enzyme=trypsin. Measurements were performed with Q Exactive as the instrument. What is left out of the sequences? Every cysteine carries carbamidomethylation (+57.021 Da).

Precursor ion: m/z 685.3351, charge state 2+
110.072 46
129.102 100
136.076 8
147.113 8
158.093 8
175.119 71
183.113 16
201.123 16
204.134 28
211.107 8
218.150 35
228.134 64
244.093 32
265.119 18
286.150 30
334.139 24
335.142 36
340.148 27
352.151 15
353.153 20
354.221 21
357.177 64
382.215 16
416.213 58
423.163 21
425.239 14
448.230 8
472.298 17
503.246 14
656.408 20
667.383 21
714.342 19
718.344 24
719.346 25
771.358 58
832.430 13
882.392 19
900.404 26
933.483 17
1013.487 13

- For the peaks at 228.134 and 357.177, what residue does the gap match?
  A gap of 129.043 fits glutamate (E), residue mass 129.043.

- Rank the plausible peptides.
  INELEGPNSPDGK
Estimated confidence: 99%
Other candidates: none

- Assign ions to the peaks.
  147.113: y1 +K, 204.134: y2 +G, 416.213: y4 +PD, 503.246: y5 +S, 714.342: y7 +PN, 771.358: y8 +G, 900.404: y9 +E, 1013.487: y10 +L, 228.134: b2 +IN, 357.177: b3 +E, 129.102: y1-18, 882.392: y9-18, 211.107: b2-17, 340.148: b3-17